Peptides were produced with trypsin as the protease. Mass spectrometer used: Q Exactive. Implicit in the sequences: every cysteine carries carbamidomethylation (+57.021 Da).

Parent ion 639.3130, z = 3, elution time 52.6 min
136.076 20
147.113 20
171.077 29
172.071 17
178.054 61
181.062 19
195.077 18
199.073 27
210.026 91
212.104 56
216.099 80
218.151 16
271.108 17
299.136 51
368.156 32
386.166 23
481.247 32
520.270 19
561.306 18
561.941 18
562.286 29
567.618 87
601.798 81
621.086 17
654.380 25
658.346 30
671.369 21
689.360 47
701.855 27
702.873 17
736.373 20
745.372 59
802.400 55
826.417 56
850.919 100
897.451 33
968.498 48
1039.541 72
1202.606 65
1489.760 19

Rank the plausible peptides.
TNPNSSIYAAAHQQNTAK [confident, 99%]

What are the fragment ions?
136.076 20 immonium Y
147.113 20 y1
171.077 29 ?
172.071 17 ?
178.054 61 ?
181.062 19 ?
195.077 18 ?
199.073 27 b2-NH3
210.026 91 ?
212.104 56 int NP
216.099 80 b2
218.151 16 y2
271.108 17 ?
299.136 51 int PNS
368.156 32 ?
386.166 23 int PNSS
481.247 32 ?
520.270 19 y10++
561.306 18 y5
561.941 18 ?
562.286 29 ?
567.618 87 y16+++
601.798 81 y11++
621.086 17 ?
654.380 25 ?
658.346 30 y12++
671.369 21 ?
689.360 47 y6
701.855 27 y13++
702.873 17 ?
736.373 20 y14-H2O++
745.372 59 y14++
802.400 55 y15++
826.417 56 y7
850.919 100 y16++
897.451 33 y8
968.498 48 y9
1039.541 72 y10
1202.606 65 y11
1489.760 19 y14